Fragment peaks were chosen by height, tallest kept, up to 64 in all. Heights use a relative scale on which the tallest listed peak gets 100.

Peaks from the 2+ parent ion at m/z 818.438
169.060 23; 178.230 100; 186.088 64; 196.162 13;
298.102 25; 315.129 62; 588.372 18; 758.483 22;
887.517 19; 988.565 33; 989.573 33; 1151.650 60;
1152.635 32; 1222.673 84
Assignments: y5 588.37 | y7 758.48 | y8 887.52 | y9 988.57 | y10 1151.65 | y11 1222.67 | b2 186.09 | b3 315.13 | b2-NH3 169.06 | b3-NH3 298.10 | y9 iso1 989.57
ID: GQEVAYTEGIEAIKK
Confidence: near certain
Modified residues: none
Calculated monoisotopic mass: 1634.8516 Da
Explained intensity: 75%
Bonds covered: 8 of 14
Protein: Lipoxygenase (lox, J7JU42)

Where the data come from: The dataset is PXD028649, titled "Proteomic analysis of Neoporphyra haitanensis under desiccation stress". The specimen is from Pyropia haitanensis. The sample: material: thalli; treatment: hydrated (control). Digestion protease: trypsin. Fragmentation was carried out by HCD, with Orbitrap Fusion Lumos as the instrument.